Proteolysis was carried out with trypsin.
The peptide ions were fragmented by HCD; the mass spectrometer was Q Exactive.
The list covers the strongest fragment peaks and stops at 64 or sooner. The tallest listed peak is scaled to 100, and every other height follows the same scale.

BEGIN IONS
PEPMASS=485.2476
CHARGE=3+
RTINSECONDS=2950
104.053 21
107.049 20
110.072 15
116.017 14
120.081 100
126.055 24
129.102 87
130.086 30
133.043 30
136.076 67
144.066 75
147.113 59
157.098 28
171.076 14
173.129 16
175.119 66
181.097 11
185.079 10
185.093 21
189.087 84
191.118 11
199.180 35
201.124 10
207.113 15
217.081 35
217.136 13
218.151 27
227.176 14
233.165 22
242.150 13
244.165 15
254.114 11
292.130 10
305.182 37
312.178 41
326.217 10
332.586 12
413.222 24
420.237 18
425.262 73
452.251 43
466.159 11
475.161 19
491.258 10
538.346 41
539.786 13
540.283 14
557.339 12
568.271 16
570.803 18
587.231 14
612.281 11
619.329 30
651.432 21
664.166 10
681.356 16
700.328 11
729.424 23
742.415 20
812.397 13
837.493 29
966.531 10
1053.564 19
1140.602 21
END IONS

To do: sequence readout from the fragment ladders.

Neutral mass 1452.721 Da (precursor m/z 485.2476, 3+).

y ions, from the C-terminus, starting at water plus a proton (19.018):
y1 175.119: +156.101 = R
y2 312.178: +137.059 = H
y3 425.262: +113.084 = L/I
y4 538.346: +113.084 = L/I
y5 651.432: +113.086 = L/I
y? 837.493: +186.061 = possibly W, or A + D, or E + G (order not shown)
y? 966.531: +129.038 = E
y? 1053.564: +87.033 = S
y? 1140.602: +87.038 = S
Remainder from the last y ion to MH+: 313.13 = an unread stretch

Sequence with mass gaps: [gap 313.13]SSE[gap 186.061]LLLHR. Mass does not tell L from I, so L stands for either.

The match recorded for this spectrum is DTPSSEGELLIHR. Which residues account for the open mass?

The gap of 313.13 is DTP, calculated 313.127.
The gap of 186.061 is GE, calculated 186.064.
Its calculated mass is 1452.721 Da, and the precursor gives 1452.721.

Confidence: confident, 99%
Peak annotations: y1 at 175.12, y2 at 312.18, y3 at 425.26, y4 at 538.35, y5 at 651.43, y5(2+) at 326.22, y7 at 837.49, y8 at 966.53, y9 at 1053.56, y10 at 1140.60, y10(2+) at 570.80, y11(2+) at 619.33, y11(3+) at 413.22, b2 at 217.08, a2 at 189.09, internal PSSEGE at 587.23, immonium H at 110.07